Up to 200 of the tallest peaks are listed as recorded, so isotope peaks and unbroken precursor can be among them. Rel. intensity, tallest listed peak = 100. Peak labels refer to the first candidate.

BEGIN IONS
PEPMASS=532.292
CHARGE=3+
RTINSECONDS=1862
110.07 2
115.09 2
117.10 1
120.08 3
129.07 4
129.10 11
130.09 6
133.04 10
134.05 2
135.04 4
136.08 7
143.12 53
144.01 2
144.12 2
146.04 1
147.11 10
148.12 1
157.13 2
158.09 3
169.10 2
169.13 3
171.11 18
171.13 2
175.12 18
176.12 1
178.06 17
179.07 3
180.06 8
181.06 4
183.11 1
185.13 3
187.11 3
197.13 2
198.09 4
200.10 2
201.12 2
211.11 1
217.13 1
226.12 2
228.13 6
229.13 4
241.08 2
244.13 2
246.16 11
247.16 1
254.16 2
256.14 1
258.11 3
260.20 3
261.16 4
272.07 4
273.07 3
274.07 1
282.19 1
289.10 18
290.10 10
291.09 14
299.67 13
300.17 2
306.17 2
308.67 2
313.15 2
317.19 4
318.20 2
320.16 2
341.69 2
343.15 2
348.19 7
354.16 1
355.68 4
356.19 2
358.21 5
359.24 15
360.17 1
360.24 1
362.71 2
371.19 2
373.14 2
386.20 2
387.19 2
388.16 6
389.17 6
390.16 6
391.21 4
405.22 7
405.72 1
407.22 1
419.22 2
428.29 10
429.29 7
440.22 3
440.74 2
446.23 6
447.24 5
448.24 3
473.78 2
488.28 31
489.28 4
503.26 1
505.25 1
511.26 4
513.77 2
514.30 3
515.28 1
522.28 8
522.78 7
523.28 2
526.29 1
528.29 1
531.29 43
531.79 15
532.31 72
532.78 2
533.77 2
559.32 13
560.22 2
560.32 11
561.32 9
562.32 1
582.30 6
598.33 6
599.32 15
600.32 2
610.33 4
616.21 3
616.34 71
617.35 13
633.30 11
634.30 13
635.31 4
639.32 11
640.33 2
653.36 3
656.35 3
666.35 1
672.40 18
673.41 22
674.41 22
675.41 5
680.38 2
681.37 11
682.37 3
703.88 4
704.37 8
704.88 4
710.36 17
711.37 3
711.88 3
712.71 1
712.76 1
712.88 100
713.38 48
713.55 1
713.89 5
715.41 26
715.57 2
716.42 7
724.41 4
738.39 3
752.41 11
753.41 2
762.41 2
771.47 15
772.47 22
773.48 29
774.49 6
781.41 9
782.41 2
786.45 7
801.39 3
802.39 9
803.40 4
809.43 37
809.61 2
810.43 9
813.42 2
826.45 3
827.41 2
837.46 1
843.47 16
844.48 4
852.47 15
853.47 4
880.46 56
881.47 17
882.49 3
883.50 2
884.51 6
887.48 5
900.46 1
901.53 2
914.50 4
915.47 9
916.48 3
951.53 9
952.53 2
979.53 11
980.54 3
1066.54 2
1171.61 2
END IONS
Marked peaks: y1 +R 175.12 | y2 +A 246.16 | y3 +L 359.24 | y4 +E 488.28 | y5 +Q 616.34 | y5^2 308.67 | y6 +V 715.41 | y6^2 358.21 | y7 +A 786.45 | y8 +G 843.47 | y9 +A 914.50 | y12 +GEA 1171.61 | y14^2 +PR 712.88 | y15^2 +V 762.41 | b2 +AV 171.11 | b6 610.33 | b7 +A 681.37 | b8 +A 752.41 | b9 +G 809.43 | b9^2 405.22 | b10 +A 880.46 | b10^2 440.74 | b11 +V 979.53 | y1-NH3 158.09 | y2-NH3 229.13 | y5-H2O 598.33 | y5-NH3 599.32 | y5-H2O^2 299.67 | y14-H2O^2 703.88 | y14-NH3^2 704.37 | a2 143.12 | a8 724.41 | a10 852.47 | p-H2O^3 526.29 | int(AG) 129.07 | int(LA-CO) 157.13 | int(VP-CO) 169.13 | int(LA) 185.13 | int(VP) 197.13 | int(AAG) 200.10 | int(VQ) 228.13 | int(PR) 254.16 | int(QE) 258.11 | int(GAVQ) 356.19 | int(QEL) 371.19 | int(PRGE) 440.22 | int(PRGEA) 511.26 | int(PRGEAA) 582.30 | a2 isotope 144.12 | y1 isotope 176.12 | y2 isotope 247.16 | y3 isotope 360.24 | b9^2 isotope 405.72 | y4 isotope 489.28 | y5-NH3 isotope 600.32 | y5 isotope 617.35 | b7 isotope 682.37 | y14-NH3^2 isotope 704.88 | y14^2 isotope 713.38 | y14^2 2nd isotope 713.89 | y6 isotope 716.42 | b8 isotope 753.41 | b9 isotope 810.43 | y8 isotope 844.48 | a10 isotope 853.47 | b10 isotope 881.47 | b11 isotope 980.54
Top candidate: AVPRGEAAGAVQELAR (confident)
Modified residues: none
Theoretical neutral mass: 1593.8587 Da
Explained intensity: 50%
Cleavages seen: 13 of 15
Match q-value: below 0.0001
Species: Mus musculus
Order taken from the database: P3-R4, G5-E6

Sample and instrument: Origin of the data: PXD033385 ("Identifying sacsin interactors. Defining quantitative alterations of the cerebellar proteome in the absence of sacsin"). Species in the dataset: Homo sapiens and Mus musculus. Sample details: strain: C57BL/6; material: cerebellum; genotype: wild type; extract: whole tissue lysate (8 M urea); method: Orbitrap Exploris 480. enzyme=trypsin. Peptide fragmentation: HCD.